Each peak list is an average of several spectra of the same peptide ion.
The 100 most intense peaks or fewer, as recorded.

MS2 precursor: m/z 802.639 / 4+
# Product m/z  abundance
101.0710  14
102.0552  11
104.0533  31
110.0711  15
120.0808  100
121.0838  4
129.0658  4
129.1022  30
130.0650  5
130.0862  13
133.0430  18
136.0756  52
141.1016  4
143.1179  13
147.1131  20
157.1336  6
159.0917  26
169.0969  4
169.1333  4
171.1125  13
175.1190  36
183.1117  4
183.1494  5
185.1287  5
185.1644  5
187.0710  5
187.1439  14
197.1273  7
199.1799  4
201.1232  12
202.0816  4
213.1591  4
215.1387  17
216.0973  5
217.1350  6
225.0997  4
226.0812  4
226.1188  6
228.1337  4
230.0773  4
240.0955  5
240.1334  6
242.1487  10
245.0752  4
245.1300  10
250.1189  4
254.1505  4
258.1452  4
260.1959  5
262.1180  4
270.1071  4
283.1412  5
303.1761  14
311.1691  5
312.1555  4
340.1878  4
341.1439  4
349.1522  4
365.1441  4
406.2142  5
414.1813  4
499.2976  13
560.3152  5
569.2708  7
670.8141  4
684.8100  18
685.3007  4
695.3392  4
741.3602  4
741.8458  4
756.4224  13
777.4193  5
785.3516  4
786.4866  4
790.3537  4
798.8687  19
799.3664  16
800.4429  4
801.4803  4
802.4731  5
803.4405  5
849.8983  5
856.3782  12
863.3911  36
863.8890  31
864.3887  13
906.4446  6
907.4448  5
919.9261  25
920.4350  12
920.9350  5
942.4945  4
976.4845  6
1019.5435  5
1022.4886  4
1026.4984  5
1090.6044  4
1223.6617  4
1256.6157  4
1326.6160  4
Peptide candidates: {"TSLDDWLRDHEIDELIVMGLATDYC[Carbamidomethyl]VK": "98%"}
PTMs: carbamidomethylation on C25
Chemical formula: C140H219N35O47S2
Intensity explained: 46%
Source protein: Nicotinamidase (pncA, P21369)
Location: 132-158
Marked peaks:
* 136.0756 = immonium Y
* 863.3911 = b14++
* 104.0533 = immonium M
* 863.8890 = b14++ isotope
* 129.1022 = y1-H2O
* 159.0917 = immonium W
* 919.9261 = b15++
* 147.1131 = y1
* 798.8687 = b13++
* 684.8100 = b11++
* 133.0430 = immonium C(cam)
* 799.3664 = b13++ isotope
* 110.0711 = immonium H
* 130.0862 = y1-NH3
* 864.3887 = b14++ 2nd isotope
* 856.3782 = y7
* 920.4350 = b15++ isotope
* 102.0552 = immonium E
* 242.1487 = int(GLA)
* 569.2708 = y4
* 976.4845 = b16++
* 406.2142 = y3
* 1026.4984 = y9
* 920.9350 = b15++ 2nd isotope
* 1256.6157 = y11
* 685.3007 = b11++ isotope
* 785.3516 = y6
* 790.3537 = b13-NH3++
* 741.3602 = b12++

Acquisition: Organism: Escherichia coli. Fragmentation type: HCD.